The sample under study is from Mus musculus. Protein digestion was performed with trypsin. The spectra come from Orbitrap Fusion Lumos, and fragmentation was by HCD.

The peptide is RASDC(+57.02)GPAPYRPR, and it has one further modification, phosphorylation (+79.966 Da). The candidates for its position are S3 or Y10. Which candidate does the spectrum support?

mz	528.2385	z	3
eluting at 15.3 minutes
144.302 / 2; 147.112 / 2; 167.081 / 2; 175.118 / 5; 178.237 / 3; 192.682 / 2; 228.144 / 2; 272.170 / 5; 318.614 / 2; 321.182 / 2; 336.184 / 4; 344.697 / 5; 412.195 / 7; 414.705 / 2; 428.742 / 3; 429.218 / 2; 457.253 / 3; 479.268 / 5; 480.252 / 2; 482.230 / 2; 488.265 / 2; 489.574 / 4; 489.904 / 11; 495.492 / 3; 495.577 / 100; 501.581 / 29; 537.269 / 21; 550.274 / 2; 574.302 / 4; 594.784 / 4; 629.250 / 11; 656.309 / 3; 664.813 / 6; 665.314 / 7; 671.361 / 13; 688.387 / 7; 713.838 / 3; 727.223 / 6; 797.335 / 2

It is on S3, making the peptide RAS(+79.97)DC(+57.02)GPAPYRPR. The fragment evidence, y9(2+) at 537.269, y5 at 688.387 and b6 at 727.223, agrees with S3 but not with Y10.

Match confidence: very high
Matched peaks: 175.12 -> y1, 228.14 -> b2, 272.17 -> y2, 336.18 -> y5-NH3(2+), 344.70 -> y5(2+), 412.20 -> b4-H3PO4, 428.74 -> y7(2+), 457.25 -> y8(2+), 495.58 -> p-H3PO4(3+), 537.27 -> y9(2+), 574.30 -> y4-NH3, 594.78 -> y10(2+), 629.25 -> b6-H3PO4, 664.81 -> y12-H3PO4(2+), 665.31 -> y12-H3PO4(2+)+i, 671.36 -> y5-NH3, 688.39 -> y5, 727.22 -> b6, 797.34 -> b8-H3PO4